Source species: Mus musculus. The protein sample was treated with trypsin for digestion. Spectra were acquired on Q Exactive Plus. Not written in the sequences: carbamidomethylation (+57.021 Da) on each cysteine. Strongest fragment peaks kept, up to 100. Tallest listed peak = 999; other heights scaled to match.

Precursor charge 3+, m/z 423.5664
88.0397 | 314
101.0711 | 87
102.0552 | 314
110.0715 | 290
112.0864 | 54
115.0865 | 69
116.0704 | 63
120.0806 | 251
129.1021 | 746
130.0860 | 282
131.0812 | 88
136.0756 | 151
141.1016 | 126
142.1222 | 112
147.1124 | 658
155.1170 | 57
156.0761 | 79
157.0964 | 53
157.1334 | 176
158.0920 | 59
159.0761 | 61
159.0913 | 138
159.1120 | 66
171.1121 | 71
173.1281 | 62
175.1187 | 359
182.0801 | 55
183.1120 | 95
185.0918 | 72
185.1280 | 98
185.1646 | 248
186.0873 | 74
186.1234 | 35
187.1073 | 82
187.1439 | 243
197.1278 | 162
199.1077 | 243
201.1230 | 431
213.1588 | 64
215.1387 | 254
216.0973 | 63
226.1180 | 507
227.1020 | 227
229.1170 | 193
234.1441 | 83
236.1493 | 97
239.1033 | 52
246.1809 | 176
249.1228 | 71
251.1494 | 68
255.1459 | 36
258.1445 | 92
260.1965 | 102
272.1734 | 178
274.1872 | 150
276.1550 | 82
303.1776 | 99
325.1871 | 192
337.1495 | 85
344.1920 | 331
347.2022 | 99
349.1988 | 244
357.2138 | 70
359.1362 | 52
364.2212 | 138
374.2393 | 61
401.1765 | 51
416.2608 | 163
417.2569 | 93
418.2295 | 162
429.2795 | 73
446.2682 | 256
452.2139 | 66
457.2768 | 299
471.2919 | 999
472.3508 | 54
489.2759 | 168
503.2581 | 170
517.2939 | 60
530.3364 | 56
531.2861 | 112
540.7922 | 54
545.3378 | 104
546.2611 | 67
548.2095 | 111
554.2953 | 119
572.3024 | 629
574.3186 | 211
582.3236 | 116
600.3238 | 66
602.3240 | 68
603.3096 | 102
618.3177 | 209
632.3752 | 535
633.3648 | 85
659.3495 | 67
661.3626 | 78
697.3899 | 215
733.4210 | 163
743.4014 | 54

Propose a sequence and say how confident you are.
1. KGSALDPEPQVK (confidence 0.99)

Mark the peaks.
88.0397	imm(D)
101.0711	imm(Q)
102.0552	imm(E)
129.1021	y1-18
130.0860	y1-17
147.1124	y1
186.1234	b2
216.0973	internal GSA
236.1493	y4^2
246.1809	y2
255.1459	b3-18
325.1871	internal PQV
344.1920	b4
349.1988	y6^2
357.2138	y3-17
374.2393	y3
429.2795	a5
452.2139	internal PEPQ
457.2768	b5
471.2919	y4
503.2581	b10-18^2
554.2953	b6-18
572.3024	b6
582.3236	y5-18
697.3899	y6

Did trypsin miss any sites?
1 found, after K1.

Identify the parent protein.
Heterochromatin protein 1-binding protein 3 (Hp1bp3, Q3TEA8), residues 247 to 258.

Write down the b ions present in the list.
b2, b4, b5 and b6.

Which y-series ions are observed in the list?
y1, y2, y3, y4 and y6.